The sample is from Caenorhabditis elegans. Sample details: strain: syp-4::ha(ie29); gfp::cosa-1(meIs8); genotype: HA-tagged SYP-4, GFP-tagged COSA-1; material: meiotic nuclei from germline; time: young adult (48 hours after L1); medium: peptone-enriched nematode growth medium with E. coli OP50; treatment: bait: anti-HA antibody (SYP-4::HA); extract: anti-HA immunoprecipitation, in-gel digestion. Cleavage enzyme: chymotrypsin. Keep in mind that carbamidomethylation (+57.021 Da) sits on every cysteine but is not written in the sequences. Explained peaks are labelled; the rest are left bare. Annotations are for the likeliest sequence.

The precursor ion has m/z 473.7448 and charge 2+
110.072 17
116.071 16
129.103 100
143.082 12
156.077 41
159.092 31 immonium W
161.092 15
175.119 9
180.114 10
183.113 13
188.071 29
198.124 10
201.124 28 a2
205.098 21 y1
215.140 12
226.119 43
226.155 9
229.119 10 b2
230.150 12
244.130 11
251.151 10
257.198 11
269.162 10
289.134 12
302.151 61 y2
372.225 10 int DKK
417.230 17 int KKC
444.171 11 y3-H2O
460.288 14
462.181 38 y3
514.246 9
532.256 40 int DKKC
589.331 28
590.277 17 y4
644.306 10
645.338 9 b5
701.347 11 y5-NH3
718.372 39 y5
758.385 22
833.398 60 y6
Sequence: IDKKCPW
Conf.: 0.99
Molecular formula: C43H67N11O11S | Theoretical neutral mass: 945.4742 Da | Cleavages seen: 6 of 6 | Source protein: Small ribosomal subunit protein uS17 (rps-11, Q20206) | Position in protein: 53-59 | Organism: Caenorhabditis elegans | Residues the ladder does not order: none